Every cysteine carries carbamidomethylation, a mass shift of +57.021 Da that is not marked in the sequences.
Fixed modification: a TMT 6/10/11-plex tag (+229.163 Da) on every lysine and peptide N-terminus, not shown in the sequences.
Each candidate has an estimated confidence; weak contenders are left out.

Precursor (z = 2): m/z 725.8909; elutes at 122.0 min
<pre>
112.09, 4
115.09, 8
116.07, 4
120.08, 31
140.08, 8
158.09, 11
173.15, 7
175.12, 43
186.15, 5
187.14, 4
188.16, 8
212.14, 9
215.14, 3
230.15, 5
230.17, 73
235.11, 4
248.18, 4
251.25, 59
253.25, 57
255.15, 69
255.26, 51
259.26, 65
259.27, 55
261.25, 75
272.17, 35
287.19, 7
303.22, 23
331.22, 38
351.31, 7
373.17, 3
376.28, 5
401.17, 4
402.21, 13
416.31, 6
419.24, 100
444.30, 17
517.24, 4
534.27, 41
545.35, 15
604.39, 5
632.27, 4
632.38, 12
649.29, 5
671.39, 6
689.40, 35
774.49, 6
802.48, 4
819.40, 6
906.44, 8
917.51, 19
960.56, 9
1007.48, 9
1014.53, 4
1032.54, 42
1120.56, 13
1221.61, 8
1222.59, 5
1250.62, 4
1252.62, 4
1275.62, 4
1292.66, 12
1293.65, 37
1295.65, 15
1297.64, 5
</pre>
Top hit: TLTSGLDDFPR (confidence 99%)
Molecular formula: C61[13C]4H104N15[15N]O21
Calculated monoisotopic mass: 1449.7666 Da
Error: +0.4 ppm
Bonds covered: 10 of 10
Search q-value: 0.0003
Organism: Mytilus galloprovincialis
Precursor neutral mass: 1449.767 Da
Stretches of unproven order: none
Labelled peaks: 112.09 -> imm. R-NH3 | 120.08 -> imm. F | 158.09 -> y1-NH3+ | 175.12 -> y1+ | 187.14 -> int LT-CO | 215.14 -> int LT | 230.17 -> whole tag | 255.15 -> y2-NH3+ | 272.17 -> y2+ | 303.22 -> a1+ | 331.22 -> b1+ | 373.17 -> int SGLD | 401.17 -> int GLDD | 402.21 -> y3-NH3+ | 416.31 -> a2+ | 419.24 -> y3+ | 444.30 -> b2+ | 517.24 -> y4-NH3+ | 534.27 -> y4+ | 545.35 -> b3+ | 604.39 -> a4+ | 632.27 -> y5-NH3+ | 632.38 -> b4+ | 649.29 -> y5+ | 671.39 -> b5-H2O+ | 689.40 -> b5+ | 774.49 -> a6+ | 802.48 -> b6+ | 819.40 -> y7+ | 906.44 -> y8+ | 917.51 -> b7+ | 1007.48 -> y9+ | 1014.53 -> b8-H2O+ | 1032.54 -> b8+ | 1120.56 -> y10+

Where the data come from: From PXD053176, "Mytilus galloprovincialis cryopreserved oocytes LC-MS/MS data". The sample was obtained from Mytilus galloprovincialis. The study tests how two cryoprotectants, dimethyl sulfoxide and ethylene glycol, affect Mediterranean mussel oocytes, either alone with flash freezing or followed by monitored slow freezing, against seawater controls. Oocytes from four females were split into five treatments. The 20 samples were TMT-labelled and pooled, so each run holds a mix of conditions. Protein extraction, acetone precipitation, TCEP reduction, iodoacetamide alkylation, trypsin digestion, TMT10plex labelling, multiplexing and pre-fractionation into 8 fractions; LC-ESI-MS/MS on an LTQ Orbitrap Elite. Experimental condition: material: oocytes; multiplexed conditions: seawater control, DMSO 1.5 M, ethylene glycol 1.5 M, each cryoprotectant with flash freezing or monitored slow freezing; fraction: 4. Digestion was done with trypsin. Spectrometer: LTQ Orbitrap Elite.